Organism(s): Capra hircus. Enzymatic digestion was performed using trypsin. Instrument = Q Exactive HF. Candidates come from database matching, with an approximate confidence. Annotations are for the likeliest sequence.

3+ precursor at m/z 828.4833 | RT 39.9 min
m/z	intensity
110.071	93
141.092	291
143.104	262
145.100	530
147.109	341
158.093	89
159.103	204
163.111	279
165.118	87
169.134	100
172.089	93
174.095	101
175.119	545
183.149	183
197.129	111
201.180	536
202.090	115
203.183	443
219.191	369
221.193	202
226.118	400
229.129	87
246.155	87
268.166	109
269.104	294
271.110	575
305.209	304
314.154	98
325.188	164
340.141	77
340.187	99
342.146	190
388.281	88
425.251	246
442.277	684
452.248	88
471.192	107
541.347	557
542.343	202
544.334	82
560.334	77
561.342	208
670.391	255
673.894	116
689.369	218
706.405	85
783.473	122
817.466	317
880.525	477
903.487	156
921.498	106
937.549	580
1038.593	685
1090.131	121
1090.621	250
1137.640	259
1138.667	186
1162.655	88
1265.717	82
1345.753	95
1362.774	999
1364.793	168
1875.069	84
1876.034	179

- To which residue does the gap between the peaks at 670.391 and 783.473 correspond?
  The residue mass of leucine or isoleucine (L/I) is 113.084, which matches the gap of 113.082.

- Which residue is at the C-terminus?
  Residue: arginine (R).

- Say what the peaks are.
  1362.77 y13+, 1038.59 y10+, 442.28 y4+, 937.55 y9+, 541.35 y5+, 175.12 y1+, 880.53 y8+, 226.12 internal PQ, 670.39 y6+, 425.25 y4-NH3+, 561.34 b5++, 325.19 internal PQV, 783.47 y7+, 673.89 b7++, 197.13 internal VP, 268.17 internal GPI, 169.13 internal VP-CO, 340.19 internal PIE, 1345.75 y13-NH3+, 158.09 y1-NH3+, 246.16 y2+, 229.13 y2-NH3+, 1265.72 y12+, 560.33 b3+

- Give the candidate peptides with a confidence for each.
  1. [+304.2054]-PSAEK[+304.2054]PQVTGPIEVPVAR - 99%

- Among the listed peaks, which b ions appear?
  b3, b5 and b7.

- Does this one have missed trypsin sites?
  Zero missed sites.

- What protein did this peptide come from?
  Cysteine-rich protein 2 (A0A8C2S4U1), residues 134 to 151 (not unique: other genes encoding it, 3).